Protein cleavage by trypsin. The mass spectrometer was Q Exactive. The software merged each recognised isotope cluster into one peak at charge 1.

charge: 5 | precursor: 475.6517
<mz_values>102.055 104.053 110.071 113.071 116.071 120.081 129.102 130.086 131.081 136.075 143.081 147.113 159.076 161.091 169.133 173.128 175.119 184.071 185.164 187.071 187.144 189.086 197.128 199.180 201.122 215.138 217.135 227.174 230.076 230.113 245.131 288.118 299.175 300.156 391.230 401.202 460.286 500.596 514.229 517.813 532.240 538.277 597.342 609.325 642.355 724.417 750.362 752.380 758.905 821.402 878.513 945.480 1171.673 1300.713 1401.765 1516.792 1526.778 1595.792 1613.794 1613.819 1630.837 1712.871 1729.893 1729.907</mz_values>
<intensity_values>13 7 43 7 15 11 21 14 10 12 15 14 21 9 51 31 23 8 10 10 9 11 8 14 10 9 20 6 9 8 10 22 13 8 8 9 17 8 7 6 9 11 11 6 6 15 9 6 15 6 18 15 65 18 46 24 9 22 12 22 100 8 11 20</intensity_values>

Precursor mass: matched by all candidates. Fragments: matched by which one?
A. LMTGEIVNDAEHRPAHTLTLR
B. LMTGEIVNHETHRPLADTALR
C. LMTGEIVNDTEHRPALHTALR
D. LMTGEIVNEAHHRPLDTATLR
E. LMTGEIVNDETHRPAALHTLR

C fits best.

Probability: 0.99
Marked peaks:
ion	m/z
imm E	102.06
imm M	104.05
imm H	110.07
int TG-28	131.08
int TG	159.08
y1	175.12
int GE	187.07
a2	217.14
int ND	230.08
b2	245.13
int TGE	288.12
y5(2+)	299.18
int GEI	300.16
y10(3+)	391.23
int TGEI	401.20
y4	460.29
b5-18	514.23
y9(2+)	517.81
b5	532.24
y5	597.34
y11-17(2+)	642.36
y13(2+)	758.91
y8	878.51
y10	1171.67
y11	1300.71
y12	1401.77
y13	1516.79
y14-17	1613.82
y14	1630.84
y15-17	1712.87
y15	1729.91